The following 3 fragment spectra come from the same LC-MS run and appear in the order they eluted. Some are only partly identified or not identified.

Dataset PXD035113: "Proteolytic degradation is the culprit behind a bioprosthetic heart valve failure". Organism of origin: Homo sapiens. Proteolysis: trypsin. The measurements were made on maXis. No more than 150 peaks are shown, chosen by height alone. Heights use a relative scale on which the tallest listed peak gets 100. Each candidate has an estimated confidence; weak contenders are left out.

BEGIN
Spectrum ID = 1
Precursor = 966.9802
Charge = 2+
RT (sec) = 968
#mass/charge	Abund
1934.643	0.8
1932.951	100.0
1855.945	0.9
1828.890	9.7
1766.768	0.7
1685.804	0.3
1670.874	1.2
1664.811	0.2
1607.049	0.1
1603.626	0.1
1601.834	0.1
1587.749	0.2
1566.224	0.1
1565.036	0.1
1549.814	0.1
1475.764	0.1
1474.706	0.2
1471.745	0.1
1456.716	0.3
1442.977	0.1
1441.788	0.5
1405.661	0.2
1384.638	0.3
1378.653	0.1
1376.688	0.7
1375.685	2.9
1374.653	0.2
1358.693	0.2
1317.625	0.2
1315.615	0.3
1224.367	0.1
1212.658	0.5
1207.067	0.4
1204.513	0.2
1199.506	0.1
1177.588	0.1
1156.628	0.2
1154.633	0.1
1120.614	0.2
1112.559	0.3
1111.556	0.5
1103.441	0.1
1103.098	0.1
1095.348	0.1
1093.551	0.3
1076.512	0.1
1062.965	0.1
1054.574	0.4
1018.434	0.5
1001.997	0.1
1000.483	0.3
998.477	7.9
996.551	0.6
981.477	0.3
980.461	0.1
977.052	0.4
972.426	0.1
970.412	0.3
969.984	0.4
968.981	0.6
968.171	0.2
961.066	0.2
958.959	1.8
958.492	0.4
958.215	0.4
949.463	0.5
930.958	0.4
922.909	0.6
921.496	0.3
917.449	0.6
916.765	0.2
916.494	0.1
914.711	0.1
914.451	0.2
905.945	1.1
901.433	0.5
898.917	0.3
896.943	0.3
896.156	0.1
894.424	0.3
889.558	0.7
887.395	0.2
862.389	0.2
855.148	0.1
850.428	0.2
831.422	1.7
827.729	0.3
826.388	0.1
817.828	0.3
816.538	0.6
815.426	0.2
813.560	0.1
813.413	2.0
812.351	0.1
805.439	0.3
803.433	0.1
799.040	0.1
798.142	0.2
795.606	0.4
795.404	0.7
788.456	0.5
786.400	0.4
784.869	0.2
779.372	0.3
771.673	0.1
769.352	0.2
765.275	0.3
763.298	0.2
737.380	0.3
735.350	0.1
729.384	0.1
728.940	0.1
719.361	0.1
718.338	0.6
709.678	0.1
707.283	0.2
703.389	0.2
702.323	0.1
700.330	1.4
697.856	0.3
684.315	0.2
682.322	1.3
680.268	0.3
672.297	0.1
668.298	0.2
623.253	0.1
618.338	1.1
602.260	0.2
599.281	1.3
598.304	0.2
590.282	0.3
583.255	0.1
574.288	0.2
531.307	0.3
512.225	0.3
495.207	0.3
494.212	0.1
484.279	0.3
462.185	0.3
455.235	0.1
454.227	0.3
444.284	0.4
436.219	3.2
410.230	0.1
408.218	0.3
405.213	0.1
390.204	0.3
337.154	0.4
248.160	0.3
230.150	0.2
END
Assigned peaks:
y2 248.16
y4 444.28
y5 531.31
y6 618.34
y8 788.46
y9 916.49
y11 1154.63
b5 680.27
b11 1315.62
b15 1685.80
y2-H2O 230.15
b7-H2O 862.39
b12-H2O 1384.64
b14-H2O++ 784.87
prec 1932.95
Peptide call: [Carbamidomethyl]-VYAC[Carbamidomethyl]EVTHQGLSSPVTK
Est. probability: 25%
Alternatives: VYAC[Carbamidomethyl]EVTH[Carbamidomethyl]QGLSSPVTK [5%]
The peaks do not settle the modification site.
Measured neutral mass: 1931.946 Da

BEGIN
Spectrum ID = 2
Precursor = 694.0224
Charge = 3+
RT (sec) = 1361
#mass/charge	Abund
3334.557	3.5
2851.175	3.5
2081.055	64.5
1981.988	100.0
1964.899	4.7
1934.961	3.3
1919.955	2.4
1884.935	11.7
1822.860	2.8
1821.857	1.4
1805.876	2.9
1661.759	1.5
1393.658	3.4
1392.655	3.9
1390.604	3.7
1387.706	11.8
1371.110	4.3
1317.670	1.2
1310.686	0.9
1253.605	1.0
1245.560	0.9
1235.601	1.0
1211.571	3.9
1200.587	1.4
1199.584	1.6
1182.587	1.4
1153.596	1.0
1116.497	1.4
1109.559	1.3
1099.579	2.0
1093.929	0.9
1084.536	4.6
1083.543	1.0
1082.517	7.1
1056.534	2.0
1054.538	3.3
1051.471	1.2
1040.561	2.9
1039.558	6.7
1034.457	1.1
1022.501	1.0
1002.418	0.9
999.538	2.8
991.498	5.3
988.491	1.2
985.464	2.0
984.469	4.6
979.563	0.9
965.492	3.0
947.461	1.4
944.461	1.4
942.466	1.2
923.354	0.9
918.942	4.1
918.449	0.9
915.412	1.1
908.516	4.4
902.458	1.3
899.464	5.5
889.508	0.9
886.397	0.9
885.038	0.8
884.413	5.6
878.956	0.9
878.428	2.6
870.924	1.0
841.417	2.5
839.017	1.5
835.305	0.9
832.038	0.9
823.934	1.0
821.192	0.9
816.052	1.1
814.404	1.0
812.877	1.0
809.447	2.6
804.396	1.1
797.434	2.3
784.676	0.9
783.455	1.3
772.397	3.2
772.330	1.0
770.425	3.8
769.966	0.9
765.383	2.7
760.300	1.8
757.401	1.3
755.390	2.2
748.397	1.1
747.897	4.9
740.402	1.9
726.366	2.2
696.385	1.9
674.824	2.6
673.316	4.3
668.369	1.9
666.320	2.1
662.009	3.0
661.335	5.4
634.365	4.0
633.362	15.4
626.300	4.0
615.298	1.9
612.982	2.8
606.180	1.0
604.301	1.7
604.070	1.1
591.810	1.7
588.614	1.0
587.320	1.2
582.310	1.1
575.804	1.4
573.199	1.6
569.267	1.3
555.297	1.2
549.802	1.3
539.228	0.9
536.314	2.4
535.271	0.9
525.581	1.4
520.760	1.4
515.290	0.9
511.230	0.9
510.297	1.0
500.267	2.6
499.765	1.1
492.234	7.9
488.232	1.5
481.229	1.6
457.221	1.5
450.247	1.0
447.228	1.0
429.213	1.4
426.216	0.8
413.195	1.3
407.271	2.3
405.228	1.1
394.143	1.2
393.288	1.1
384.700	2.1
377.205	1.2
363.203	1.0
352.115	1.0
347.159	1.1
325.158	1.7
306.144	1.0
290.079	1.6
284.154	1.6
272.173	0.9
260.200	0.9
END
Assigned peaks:
y2 260.20
y3 407.27
y4 536.31
y5 633.36
y6 770.43
y7 899.46
y8++ 499.77
y16++ 942.47
b7 765.38
b9++ 492.23
b10 1082.52
y6-NH3++ 377.21
a10 1054.54
y5 iso1 634.37
Peptide call: VPEARPN[Deamidated]SMVVEHPEFLK
Est. probability: 80%
Measured neutral mass: 2079.045 Da

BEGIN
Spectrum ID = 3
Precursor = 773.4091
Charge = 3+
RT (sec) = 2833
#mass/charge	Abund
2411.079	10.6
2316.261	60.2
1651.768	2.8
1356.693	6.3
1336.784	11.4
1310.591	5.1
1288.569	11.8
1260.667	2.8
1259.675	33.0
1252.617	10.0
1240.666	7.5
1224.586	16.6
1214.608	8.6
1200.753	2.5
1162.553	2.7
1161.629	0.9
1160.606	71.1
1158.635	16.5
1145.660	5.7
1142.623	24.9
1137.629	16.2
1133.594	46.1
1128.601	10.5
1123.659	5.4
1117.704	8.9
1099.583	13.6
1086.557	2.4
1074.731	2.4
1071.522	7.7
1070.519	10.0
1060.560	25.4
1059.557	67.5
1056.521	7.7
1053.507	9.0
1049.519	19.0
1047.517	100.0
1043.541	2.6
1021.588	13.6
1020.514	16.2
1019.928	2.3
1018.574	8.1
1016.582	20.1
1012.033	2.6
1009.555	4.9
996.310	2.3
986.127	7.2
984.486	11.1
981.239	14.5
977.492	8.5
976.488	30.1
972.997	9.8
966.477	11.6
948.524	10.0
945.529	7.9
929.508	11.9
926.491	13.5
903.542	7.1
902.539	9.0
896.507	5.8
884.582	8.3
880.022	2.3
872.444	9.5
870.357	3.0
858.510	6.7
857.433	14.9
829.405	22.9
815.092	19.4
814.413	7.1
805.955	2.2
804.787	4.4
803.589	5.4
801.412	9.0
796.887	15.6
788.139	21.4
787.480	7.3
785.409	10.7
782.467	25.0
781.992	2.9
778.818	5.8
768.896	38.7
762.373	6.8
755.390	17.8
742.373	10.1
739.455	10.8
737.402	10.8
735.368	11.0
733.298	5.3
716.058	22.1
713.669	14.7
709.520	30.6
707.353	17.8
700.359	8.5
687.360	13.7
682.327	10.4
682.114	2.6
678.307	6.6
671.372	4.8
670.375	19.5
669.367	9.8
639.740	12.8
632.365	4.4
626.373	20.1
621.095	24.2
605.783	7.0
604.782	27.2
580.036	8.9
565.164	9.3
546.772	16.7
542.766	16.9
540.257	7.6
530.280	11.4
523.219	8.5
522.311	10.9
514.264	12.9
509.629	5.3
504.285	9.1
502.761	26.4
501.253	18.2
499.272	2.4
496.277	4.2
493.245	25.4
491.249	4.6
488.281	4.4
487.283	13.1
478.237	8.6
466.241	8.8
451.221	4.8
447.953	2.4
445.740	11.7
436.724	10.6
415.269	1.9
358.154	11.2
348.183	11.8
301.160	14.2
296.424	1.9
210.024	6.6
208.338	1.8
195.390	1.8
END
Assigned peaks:
y4 522.31
y5 669.37
y6 782.47
y7 945.53
y8 1059.56
y8++ 530.28
y9 1158.64
b3 358.15
b4 514.26
b7 829.41
b8 976.49
b9 1047.52
b10 1160.61
b11 1259.68
b12++ 687.36
b13++ 768.90
b18++ 1086.56
b12-NH3 1356.69
b17-NH3++ 1049.52
a7 801.41
b8 iso1 977.49
y8 iso1 1060.56
Peptide call: ELDRDTVFALVNYIFFK[Carbamyl]GK
Est. probability: 65%
Alternatives: ELDRDTVFALVNYIFFKGK[Carbamyl] [20%]
The peaks do not settle the modification site.
Species: Homo sapiens
Measured neutral mass: 2317.205 Da